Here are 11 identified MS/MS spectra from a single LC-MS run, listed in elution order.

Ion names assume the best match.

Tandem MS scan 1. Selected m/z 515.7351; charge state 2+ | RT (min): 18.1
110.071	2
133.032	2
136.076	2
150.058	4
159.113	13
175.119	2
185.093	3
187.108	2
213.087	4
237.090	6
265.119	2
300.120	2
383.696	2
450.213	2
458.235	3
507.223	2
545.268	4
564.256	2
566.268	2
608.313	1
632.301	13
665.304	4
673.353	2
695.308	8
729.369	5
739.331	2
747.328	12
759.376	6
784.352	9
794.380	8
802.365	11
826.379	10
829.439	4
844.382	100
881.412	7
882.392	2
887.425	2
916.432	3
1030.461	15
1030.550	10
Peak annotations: 150.058 y(1), 237.090 y(2), 566.268 b(5), 695.308 b(6), 794.380 b(7), 881.412 b(8), 826.379 y(7)-18, 507.223 p-17^2+, 1030.461 p, 159.113 internal VS-28, 187.108 internal VS, 110.071 immonium H
Match: GEKNHEVSM
Confidence: 0.99
Competing matches: none close

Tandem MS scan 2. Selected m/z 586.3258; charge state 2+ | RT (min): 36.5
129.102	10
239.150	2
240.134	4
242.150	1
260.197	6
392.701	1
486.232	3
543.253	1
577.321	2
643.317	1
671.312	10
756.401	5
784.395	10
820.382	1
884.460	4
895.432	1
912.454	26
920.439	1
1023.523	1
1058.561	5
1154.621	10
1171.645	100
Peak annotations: 260.197 y(2), 486.232 b(4), 543.253 b(5), 671.312 b(6), 784.395 b(7), 392.701 b(7)^2+, 912.454 b(8), 895.432 b(8)-17, 1023.523 b(9)-17, 643.317 a(6), 756.401 a(7), 884.460 a(8), 577.321 p-18^2+, 1171.645 p
Match: REAEGQLQKL
Confidence: 0.99
Competing matches: none close

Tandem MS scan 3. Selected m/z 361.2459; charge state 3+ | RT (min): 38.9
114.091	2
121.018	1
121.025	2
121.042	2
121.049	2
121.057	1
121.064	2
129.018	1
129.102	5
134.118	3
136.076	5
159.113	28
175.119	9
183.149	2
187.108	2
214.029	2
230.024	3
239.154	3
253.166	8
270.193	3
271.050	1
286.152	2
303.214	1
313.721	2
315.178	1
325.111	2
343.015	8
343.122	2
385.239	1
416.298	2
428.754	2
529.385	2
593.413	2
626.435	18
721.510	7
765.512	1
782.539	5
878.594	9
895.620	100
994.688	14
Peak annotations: 175.119 y(1), 303.214 y(2), 416.298 y(3), 529.385 y(4), 626.435 y(5), 313.721 y(5)^2+, 782.539 y(6), 895.620 y(7), 994.688 y(8), 187.108 b(2), 765.512 y(6)-17, 878.594 y(7)-17, 159.113 a(2), 270.193 internal IR
Match: SVIRPILKR
Confidence: 0.99
Competing matches: none close

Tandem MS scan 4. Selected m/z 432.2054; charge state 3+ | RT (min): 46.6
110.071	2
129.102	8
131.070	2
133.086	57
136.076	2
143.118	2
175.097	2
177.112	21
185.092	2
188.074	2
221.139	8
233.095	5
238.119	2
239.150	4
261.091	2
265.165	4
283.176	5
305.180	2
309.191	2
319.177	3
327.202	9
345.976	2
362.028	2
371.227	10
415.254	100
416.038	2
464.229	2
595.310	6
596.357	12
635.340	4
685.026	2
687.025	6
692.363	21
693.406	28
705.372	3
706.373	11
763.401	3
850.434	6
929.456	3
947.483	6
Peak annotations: 595.310 y(4), 692.363 y(5), 763.401 y(6), 850.434 y(7), 947.483 y(8), 261.091 b(2), 233.095 a(2), 110.071 immonium H
Match: MESPSAPPHRW
Confidence: 0.90
Competing matches: none close

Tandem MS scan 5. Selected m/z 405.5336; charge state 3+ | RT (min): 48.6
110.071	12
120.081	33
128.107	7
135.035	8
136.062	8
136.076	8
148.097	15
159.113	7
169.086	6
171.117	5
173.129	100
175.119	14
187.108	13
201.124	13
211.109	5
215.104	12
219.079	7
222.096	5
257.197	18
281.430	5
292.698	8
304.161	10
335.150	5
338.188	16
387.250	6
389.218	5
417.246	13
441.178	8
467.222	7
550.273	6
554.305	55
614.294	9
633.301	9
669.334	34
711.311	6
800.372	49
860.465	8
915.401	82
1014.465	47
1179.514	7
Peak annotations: 175.119 y(1), 304.161 y(2), 417.246 y(3), 554.305 y(4), 669.334 y(5), 800.372 y(6), 915.401 y(7), 1014.465 y(8), 201.124 b(2), 173.129 a(2), 187.108 internal VD-28, 215.104 internal VD, 110.071 immonium H
Match: TVVDMDHIER
Confidence: 0.99
Competing matches: none close

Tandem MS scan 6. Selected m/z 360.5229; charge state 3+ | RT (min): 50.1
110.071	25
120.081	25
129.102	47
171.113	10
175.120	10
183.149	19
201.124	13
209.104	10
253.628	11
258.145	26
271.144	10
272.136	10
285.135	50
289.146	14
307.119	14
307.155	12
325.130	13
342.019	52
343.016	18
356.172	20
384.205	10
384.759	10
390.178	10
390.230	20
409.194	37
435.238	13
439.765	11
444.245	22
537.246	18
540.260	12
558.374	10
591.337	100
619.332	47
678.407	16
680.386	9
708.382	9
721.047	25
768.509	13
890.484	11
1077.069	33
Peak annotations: 390.178 y(3), 537.246 y(4), 258.145 b(2), 444.245 b(4), 110.071 immonium H, 120.081 immonium F
Match: KESVVFHAY
Confidence: 0.90
Competing matches: none close

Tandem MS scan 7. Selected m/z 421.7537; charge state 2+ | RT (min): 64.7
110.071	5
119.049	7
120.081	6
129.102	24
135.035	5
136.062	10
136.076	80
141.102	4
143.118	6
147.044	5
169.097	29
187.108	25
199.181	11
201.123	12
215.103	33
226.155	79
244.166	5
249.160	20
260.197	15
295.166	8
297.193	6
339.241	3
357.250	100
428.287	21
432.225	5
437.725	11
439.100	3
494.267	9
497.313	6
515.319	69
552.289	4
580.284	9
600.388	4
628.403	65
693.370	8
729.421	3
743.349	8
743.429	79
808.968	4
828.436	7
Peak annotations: 260.197 y(2), 357.250 y(3), 428.287 y(4), 515.319 y(5), 628.403 y(6), 743.429 y(7), 215.103 b(2), 339.241 y(3)-18, 497.313 y(5)-18, 249.160 y(5)-18^2+, 187.108 a(2), 141.102 internal AP-28, 169.097 internal AP, 201.123 internal IS, 226.155 internal PK, 297.193 internal APK
Match: VDISAPKI
Confidence: 0.99
Competing matches: none close

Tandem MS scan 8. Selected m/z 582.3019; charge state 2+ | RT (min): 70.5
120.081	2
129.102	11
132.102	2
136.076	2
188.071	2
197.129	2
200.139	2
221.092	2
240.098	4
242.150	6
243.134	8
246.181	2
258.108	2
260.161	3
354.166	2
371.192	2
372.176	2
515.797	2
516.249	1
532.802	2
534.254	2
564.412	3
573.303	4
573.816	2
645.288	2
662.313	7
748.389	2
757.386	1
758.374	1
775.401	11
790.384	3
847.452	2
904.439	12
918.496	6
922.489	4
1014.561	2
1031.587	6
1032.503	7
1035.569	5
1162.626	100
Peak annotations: 132.102 y(1), 260.161 y(2), 534.254 b(4), 662.313 b(5), 775.401 b(6), 904.439 b(7), 1032.503 b(8), 242.150 y(2)-18, 243.134 y(2)-17, 371.192 y(3)-18, 372.176 y(3)-17, 516.249 b(4)-18, 645.288 b(5)-17, 757.386 b(6)-18, 758.374 b(6)-17, 573.303 p-18^2+, 120.081 immonium F
Match: KEFEQIEQL
Confidence: 0.99
Competing matches: none close
Probably mixed in: KLYDIDVAKV, charge 2, m/z 582.34; its peaks: 246.181 y(2), 748.389 b(6), 847.452 b(7), 918.496 b(8), 922.489 y(8), 1035.569 y(9)

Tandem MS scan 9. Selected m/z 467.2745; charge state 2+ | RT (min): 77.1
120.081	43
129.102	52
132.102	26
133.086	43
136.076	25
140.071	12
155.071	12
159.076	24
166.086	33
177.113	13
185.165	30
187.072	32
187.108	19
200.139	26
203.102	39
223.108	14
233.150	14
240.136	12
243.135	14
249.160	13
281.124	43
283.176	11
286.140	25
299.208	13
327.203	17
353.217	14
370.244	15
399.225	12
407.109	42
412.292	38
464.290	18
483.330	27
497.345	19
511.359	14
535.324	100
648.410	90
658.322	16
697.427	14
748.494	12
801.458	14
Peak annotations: 166.086 y(1), 464.290 y(4), 535.324 y(5), 648.410 y(6), 187.072 b(2), 286.140 b(3), 399.225 b(4), 697.427 b(7), 159.076 a(2), 299.208 internal AKV, 370.244 internal AKVA, 412.292 internal VIAK, 120.081 immonium F
Match: ADVIAKVAF
Confidence: 0.99
Competing matches: none close

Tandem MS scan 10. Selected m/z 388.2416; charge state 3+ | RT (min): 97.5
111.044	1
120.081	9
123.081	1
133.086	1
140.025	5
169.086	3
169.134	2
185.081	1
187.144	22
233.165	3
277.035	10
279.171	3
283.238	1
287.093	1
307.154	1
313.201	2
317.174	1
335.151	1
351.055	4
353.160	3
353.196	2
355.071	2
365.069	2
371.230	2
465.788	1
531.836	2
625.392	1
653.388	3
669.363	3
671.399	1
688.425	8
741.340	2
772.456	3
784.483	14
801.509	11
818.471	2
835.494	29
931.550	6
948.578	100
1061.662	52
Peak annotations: 279.171 y(2), 801.509 y(6), 948.578 y(7), 1061.662 y(8), 784.483 y(6)-17, 931.550 y(7)-17, 187.144 a(2), 120.081 immonium F
Match: TLFPRRIFL
Confidence: 0.90
Competing matches: none close

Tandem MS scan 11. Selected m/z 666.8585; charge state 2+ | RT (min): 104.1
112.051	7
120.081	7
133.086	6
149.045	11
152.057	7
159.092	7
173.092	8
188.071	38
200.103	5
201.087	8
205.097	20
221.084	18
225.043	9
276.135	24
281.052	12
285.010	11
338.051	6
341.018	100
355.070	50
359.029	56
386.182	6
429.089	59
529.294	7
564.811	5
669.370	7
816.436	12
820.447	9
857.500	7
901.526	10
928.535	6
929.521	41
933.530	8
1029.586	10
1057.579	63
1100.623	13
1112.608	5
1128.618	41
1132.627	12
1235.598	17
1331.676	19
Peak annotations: 205.097 y(1), 276.135 y(2), 820.447 y(6), 933.530 y(7), 1132.627 y(9), 201.087 b(2), 669.370 b(6), 816.436 b(7), 929.521 b(8), 1057.579 b(9), 529.294 b(9)^2+, 1128.618 b(10), 564.811 b(10)^2+, 386.182 y(3)-18, 173.092 a(2), 901.526 a(8), 1029.586 a(9), 1100.623 a(10), 120.081 immonium F, 159.092 immonium W
Match: AEAQLRFIQAW
Confidence: 0.99
Competing matches: none close

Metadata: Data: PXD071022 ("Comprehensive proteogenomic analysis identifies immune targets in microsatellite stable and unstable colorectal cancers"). Source species: Homo sapiens. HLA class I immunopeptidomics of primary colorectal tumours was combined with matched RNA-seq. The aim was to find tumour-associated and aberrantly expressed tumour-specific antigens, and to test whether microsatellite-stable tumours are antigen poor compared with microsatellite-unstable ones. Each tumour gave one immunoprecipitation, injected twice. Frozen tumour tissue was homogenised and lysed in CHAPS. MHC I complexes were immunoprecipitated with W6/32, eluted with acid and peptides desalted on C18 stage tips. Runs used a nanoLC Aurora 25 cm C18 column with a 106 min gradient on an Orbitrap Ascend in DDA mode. Digestion: none; peptides measured without protease treatment. Acquired on Orbitrap Ascend.